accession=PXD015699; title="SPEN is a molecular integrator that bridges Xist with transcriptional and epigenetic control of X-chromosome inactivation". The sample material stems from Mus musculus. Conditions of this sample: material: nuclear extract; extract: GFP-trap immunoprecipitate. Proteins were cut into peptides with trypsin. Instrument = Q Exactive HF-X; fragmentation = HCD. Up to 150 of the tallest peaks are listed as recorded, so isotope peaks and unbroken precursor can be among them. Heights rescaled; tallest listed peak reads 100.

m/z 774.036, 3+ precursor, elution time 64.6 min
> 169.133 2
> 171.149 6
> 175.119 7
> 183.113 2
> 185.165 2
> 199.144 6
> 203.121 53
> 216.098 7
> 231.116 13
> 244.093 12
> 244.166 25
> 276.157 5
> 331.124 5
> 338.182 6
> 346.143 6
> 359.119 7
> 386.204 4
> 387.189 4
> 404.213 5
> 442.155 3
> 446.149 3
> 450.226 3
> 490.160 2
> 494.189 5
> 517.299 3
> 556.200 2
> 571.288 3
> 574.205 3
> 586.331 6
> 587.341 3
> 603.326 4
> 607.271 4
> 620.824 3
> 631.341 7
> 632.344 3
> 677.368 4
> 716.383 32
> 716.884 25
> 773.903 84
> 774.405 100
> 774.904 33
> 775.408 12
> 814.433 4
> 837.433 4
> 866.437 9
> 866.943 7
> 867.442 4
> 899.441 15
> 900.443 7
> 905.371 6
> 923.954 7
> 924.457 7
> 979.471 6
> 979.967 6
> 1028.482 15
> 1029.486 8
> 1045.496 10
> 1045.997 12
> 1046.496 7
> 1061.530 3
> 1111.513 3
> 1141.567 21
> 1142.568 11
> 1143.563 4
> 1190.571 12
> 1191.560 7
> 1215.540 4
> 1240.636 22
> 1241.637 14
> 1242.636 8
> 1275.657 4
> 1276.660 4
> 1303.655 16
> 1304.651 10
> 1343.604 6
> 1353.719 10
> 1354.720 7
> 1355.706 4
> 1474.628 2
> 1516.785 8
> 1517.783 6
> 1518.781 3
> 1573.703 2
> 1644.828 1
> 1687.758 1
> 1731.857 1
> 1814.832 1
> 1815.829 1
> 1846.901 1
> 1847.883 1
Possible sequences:
  VMDQDSQYIVLEHMNIQEK, 99%
Modified residues: none | Theoretical neutral mass: 2319.0875 Da | Bond coverage: 15 of 18 | Measured neutral mass: 2319.086 Da
Fragment annotation:
ion	m/z
y2	276.157
y3	404.213
y4	517.299
y5	631.341
y7	899.441
y7++	450.226
y8	1028.482
y9	1141.567
y9++	571.288
y10	1240.636
y10++	620.824
y11	1353.719
y11++	677.368
y12	1516.785
y13	1644.828
y14++	866.437
y15	1846.901
y15++	923.954
y17++	1045.496
b2	231.116
b3	346.143
y3-H2O	386.204
y3-NH3	387.189
y16-NH3++	979.471
a2	203.121
SQ internal	216.098
DQ internal	244.093
QDS internal	331.124
DQD internal	359.119
DQDS internal	446.149
MDQD internal	490.160
DSQY internal	494.189
y5 13C	632.344
y14++ 13C	866.943
y14++ 13C2	867.442
y7 13C	900.443
y15++ 13C	924.457
y16-NH3++ 13C	979.967
y8 13C	1029.486
y17++ 13C	1045.997
y17++ 13C2	1046.496
y9 13C	1142.568
y9 13C2	1143.563
y10 13C	1241.637
y10 13C2	1242.636
y11 13C	1354.720
y12 13C	1517.783
y12 13C2	1518.781